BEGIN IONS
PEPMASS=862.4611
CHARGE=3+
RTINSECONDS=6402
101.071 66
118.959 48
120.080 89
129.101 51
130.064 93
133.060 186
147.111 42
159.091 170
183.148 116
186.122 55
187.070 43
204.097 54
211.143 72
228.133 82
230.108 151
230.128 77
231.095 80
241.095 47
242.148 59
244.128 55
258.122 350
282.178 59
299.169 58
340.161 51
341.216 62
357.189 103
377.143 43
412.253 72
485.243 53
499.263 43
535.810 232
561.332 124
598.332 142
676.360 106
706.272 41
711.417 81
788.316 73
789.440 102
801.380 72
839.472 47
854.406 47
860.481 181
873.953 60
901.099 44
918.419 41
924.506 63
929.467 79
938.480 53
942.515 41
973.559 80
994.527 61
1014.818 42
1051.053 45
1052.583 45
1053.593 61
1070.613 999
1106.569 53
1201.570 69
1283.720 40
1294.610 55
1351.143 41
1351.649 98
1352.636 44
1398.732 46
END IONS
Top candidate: WAVQLIQSNFDNVPLALDTANKK
Certainty: secure, 99%
Mods: none
Formula: C117H185N31O35
Error: -1.3 ppm
Bonds covered: 15 of 22
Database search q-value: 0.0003
Protein match: Dihydropteroate synthase (GXM18_01145, A0ABX6J5X4)
Organism: Blautia producta
Observed mass: 2584.361 Da
Stretches of unproven order: W1-A2, S8-F10, N12-V13, T19-K22
Fragment ions:
mz,ion
147.11,y1
561.33,y5
676.36,y6
789.44,y7
860.48,y8
973.56,y9
1070.61,y10
535.81,y10 2+
1283.72,y12
1398.73,y13
873.95,y16 2+
994.53,y18 2+
1051.05,y19 2+
258.12,b2
357.19,b3
485.24,b4
598.33,b5
711.42,b6
839.47,b7
129.10,y1-H2O
1053.59,y10-NH3
929.47,y17-NH3 2+
1106.57,y20-NH3 2+
230.13,a2
183.15,internal PL-CO
211.14,internal PL
228.13,internal VQ
242.15,internal QL
282.18,internal PLA
299.17,internal AVQ
341.22,internal VQL
377.14,internal NFD
412.25,internal AVQL
101.07,Imm-Q
120.08,Imm-F
159.09,Imm-W

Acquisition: This sample is of Blautia producta ATCC 27340 = DSM 2950 origin. Sample conditions: strain: DSM 2950; genome: CP039126; material: cells; time: exponential phase; medium: YCFA; extract: low-molecular-weight fraction, basic depletion (ACN/TEAB). Digestion protease: trypsin. Fragmentation mode: HCD.